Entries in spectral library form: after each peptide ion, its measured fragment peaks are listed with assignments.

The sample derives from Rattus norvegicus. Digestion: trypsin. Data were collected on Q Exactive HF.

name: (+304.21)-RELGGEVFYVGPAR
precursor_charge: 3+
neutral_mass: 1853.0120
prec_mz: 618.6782
mz: [110.071, 112.087, 115.087, 120.081, 136.076, 155.082, 158.092, 159.092, 169.097, 175.119, 187.071, 230.170, 231.161, 232.177, 233.180, 283.144, 295.683, 305.215, 311.139, 323.225, 326.182, 348.257, 383.204, 388.289, 418.298, 419.257, 440.283, 451.320, 482.272, 498.305, 499.299, 532.343, 562.363, 573.332, 574.392, 576.332, 590.383, 643.446, 662.362, 679.413, 685.411, 743.438, 786.396, 799.453, 803.506, 803.926, 804.508, 807.517, 808.522, 809.430, 811.926, 889.551, 908.499, 918.532, 929.501, 946.528, 964.643, 1017.599, 1028.571, 1032.528, 1036.539, 1045.596, 1094.562, 1116.676, 1151.584, 1164.669, 1174.782, 1192.665, 1198.604, 1264.668, 1269.678, 1285.808, 1294.657, 1297.672, 1327.733, 1351.686, 1355.727, 1375.698, 1393.712, 1426.803, 1446.946, 1450.960, 1454.797, 1511.819, 1531.915, 1538.936, 1540.946, 1542.941, 1603.828, 1607.083, 1675.857, 1678.868, 1692.045, 1692.881, 1695.891, 1696.057, 1722.881, 1836.013, 1854.019, 2309.336]
rel: [72, 15, 13, 98, 91, 25, 18, 14, 13, 114, 12, 40, 12, 13, 25, 19, 14, 51, 14, 47, 51, 21, 86, 39, 12, 15, 15, 53, 14, 12, 111, 17, 20, 26, 14, 13, 13, 26, 136, 21, 26, 12, 15, 109, 17, 13, 37, 13, 27, 180, 28, 63, 82, 50, 69, 177, 46, 55, 34, 13, 22, 121, 32, 13, 108, 75, 22, 218, 23, 87, 14, 31, 16, 20, 52, 12, 188, 13, 75, 18, 52, 59, 54, 83, 51, 28, 22, 15, 12, 21, 92, 143, 96, 699, 791, 121, 264, 15, 999, 15]
label: [null, "R-NH3 immonium", null, "F immonium", "Y immonium", null, "y1-NH3", null, null, "y1", null, null, "b1(2+)", null, null, null, "b2(2+)", "cleaved tag", null, null, "y3-NH3", null, "y4-NH3", null, null, null, null, null, "y5-NH3", null, "y5", null, "a2", "b2-NH3", null, null, null, null, "y6", null, null, "b4-NH3", null, null, null, null, null, null, null, "y7", null, null, "y8", "a6", "b6-NH3", "b6", null, "a7", "b7-NH3", null, null, "b7", "y10", null, "y11", "a8", null, "b8", null, "y12", null, null, null, null, "a9", null, "b9", "y13-H2O", "y13", "a10", null, null, "b10", "b11", null, null, null, null, null, null, null, null, null, null, null, null, null, null, "precursor", null]
Conf.: very high, 99%

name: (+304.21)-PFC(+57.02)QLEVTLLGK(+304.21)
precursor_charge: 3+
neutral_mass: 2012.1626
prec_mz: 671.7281
mz: [110.071, 120.081, 136.076, 159.092, 169.133, 175.119, 178.065, 183.113, 187.144, 187.640, 197.129, 198.087, 199.180, 201.123, 201.637, 211.108, 214.155, 215.139, 227.103, 229.118, 230.170, 232.177, 233.180, 242.114, 242.150, 243.134, 248.194, 261.174, 275.172, 289.096, 294.145, 296.197, 305.214, 312.155, 322.241, 323.225, 348.220, 348.257, 355.160, 357.159, 371.192, 376.252, 388.288, 418.299, 425.240, 450.316, 451.320, 461.761, 467.245, 507.338, 508.341, 514.196, 521.341, 531.766, 540.318, 548.334, 549.336, 550.388, 564.403, 566.362, 595.266, 598.389, 611.381, 615.346, 618.357, 620.423, 621.426, 628.407, 660.455, 661.458, 673.875, 681.372, 708.362, 709.366, 726.393, 734.510, 746.416, 778.407, 791.411, 809.428, 835.557, 836.422, 837.424, 842.439, 905.488, 922.514, 925.478, 933.481, 934.624, 949.508, 950.509, 1007.512, 1051.555, 1062.524, 1079.552, 1178.620, 1261.658, 1279.667, 1459.860, 2075.240]
rel: [34, 123, 75, 20, 21, 17, 13, 63, 46, 23, 26, 28, 16, 54, 31, 35, 12, 41, 14, 16, 53, 20, 34, 11, 18, 79, 11, 19, 40, 72, 89, 19, 90, 77, 17, 68, 43, 66, 17, 20, 31, 16, 28, 34, 27, 18, 290, 21, 11, 56, 913, 17, 26, 13, 18, 23, 354, 19, 21, 86, 13, 27, 11, 15, 92, 26, 461, 10, 25, 45, 13, 42, 12, 468, 83, 100, 130, 21, 34, 39, 114, 39, 999, 26, 53, 42, 11, 11, 31, 15, 615, 33, 33, 11, 510, 68, 210, 125, 12, 23]
label: [null, "F immonium", null, null, null, null, null, "VT-H2O internal", "TL-CO internal", null, "TL-H2O internal", null, null, "VT internal", null, "EV-H2O internal", "QL-CO internal", "TL internal", null, "EV internal", null, null, null, null, "QL internal", "LE internal", null, null, null, "C(+57.02)Q internal", null, null, "cleaved tag", null, null, null, null, null, null, null, "QLE internal", null, null, null, null, null, "y1", null, null, null, "y2", null, "a2", null, null, null, "b2", null, null, null, null, null, null, null, null, null, "y3", null, null, null, null, "a3", null, "b3", null, "y4", null, null, null, "a4", "y5", null, "b4", null, null, "a5", null, "b5-NH3", "y6", null, "b5", null, "a6", "b6-NH3", "b6", "b7", "b8-H2O", "b8", null, null]
Conf.: very high, 99%

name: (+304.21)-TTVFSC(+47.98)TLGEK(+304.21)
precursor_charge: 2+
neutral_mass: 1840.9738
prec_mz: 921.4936
mz: [110.071, 120.081, 136.076, 138.055, 159.092, 175.119, 226.119, 230.170, 232.177, 235.119, 245.096, 248.194, 305.214, 323.225, 348.257, 359.138, 362.236, 376.251, 378.267, 387.133, 388.254, 388.288, 406.262, 450.317, 451.320, 458.168, 463.283, 475.320, 479.314, 489.299, 507.310, 517.223, 522.357, 548.373, 562.352, 578.383, 580.363, 588.368, 593.394, 605.377, 606.378, 619.375, 622.300, 623.303, 636.381, 637.384, 662.416, 694.442, 725.452, 732.459, 735.437, 749.466, 750.468, 753.447, 777.441, 786.366, 791.422, 804.457, 812.483, 822.468, 831.502, 833.505, 839.475, 840.479, 850.517, 851.515, 865.511, 883.520, 891.490, 894.466, 902.528, 909.499, 928.553, 966.519, 974.527, 982.554, 989.560, 992.538, 1002.510, 1010.548, 1077.630, 1105.625, 1136.627, 1154.641, 1162.640, 1253.721, 1291.684, 1336.745, 1367.656, 1466.726, 1580.863, 1583.871, 1601.882, 1663.824, 1680.833, 1684.845, 1723.987, 1741.998, 1760.008, 1841.972]
rel: [20, 29, 17, 21, 19, 29, 25, 92, 53, 14, 22, 14, 154, 35, 26, 25, 32, 22, 34, 14, 17, 89, 306, 28, 652, 18, 46, 15, 26, 74, 345, 17, 15, 57, 76, 150, 235, 123, 19, 19, 571, 49, 18, 18, 35, 999, 16, 34, 72, 29, 21, 20, 656, 430, 17, 16, 77, 16, 56, 86, 18, 73, 15, 549, 19, 733, 73, 452, 95, 34, 105, 225, 64, 91, 21, 24, 34, 204, 47, 301, 19, 20, 58, 14, 15, 23, 20, 18, 24, 17, 48, 81, 20, 14, 106, 124, 48, 333, 73, 197]
label: [null, "F immonium", null, null, null, null, null, null, null, null, null, null, "cleaved tag", null, null, null, null, null, "a1", null, null, null, "b1", null, "y1", null, null, null, "a2", "b2-H2O", "b2", null, null, null, "y2-H2O", "a3", "y2", "b3-H2O", null, null, "b3", "y3-H2O", null, null, null, "y3", null, null, "a4", "y4-H2O", "b4-H2O", null, "y4", "b4", null, null, null, null, "a5", "b5-H2O", null, "y5-H2O", null, "b5", null, "y5", null, null, null, null, null, null, null, null, null, null, null, null, "y6", null, null, null, null, null, null, null, null, null, null, null, null, null, null, null, null, null, null, null, null, "precursor"]
Conf.: high, 90%

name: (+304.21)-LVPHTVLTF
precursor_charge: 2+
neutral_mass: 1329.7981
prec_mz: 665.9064
mz: [110.071, 120.081, 136.076, 159.092, 166.061, 166.086, 173.129, 185.165, 187.144, 201.123, 207.124, 213.160, 215.139, 221.104, 230.170, 233.181, 235.119, 239.114, 249.124, 267.134, 290.161, 292.141, 292.179, 300.146, 305.214, 307.714, 314.208, 318.156, 323.225, 336.167, 354.248, 362.208, 375.742, 389.230, 390.304, 390.756, 417.225, 417.261, 418.299, 426.266, 435.235, 451.320, 489.372, 516.365, 517.367, 523.838, 548.320, 548.373, 552.370, 566.347, 614.420, 631.357, 644.468, 649.366, 694.400, 723.484, 751.479, 796.434, 806.521, 808.500, 814.446, 824.532, 834.516, 852.526, 879.571, 905.590, 907.569, 923.600, 933.584, 951.595, 1018.674, 1020.601, 1036.684, 1064.680, 1129.708, 1147.717, 1155.668, 1167.670, 1170.671, 1173.685, 1269.621, 1294.788, 1312.796, 1330.809]
rel: [179, 64, 16, 32, 10, 22, 41, 12, 24, 52, 67, 11, 42, 11, 20, 17, 152, 16, 13, 62, 11, 11, 11, 11, 53, 63, 19, 82, 35, 49, 18, 24, 14, 21, 42, 14, 25, 20, 219, 17, 25, 53, 36, 29, 987, 31, 25, 17, 13, 31, 102, 16, 10, 11, 15, 269, 682, 26, 218, 354, 30, 144, 999, 764, 54, 270, 74, 77, 281, 118, 19, 16, 13, 62, 38, 45, 10, 33, 16, 16, 13, 15, 23, 27]
label: ["H immonium", "F immonium", null, null, null, "y1", "TV-CO internal", "VL-CO internal", "LT-CO internal", "TV internal", "PH-CO internal", "VL internal", "LT internal", "HT-H2O internal", null, null, "PH internal", "HT internal", "y2-H2O", "y2", null, null, null, null, "cleaved tag", null, "TVL internal", "PHT-H2O internal", null, "PHT internal", null, "y3-H2O", null, null, "a1", null, null, null, "b1", null, "VPHT internal", null, "a2", null, "b2", "b7-H2O(2+)", "PHTVL internal", null, null, null, "b3", null, null, "PHTVLT internal", null, "a4", "b4", "y7-H2O", null, null, "y7", "a5", "b5-H2O", "b5", null, null, null, "a6", "b6-H2O", "b6", null, null, "a7", "b7", null, "b8-H2O", null, null, null, null, null, null, null, "precursor"]
Conf.: very high, 99%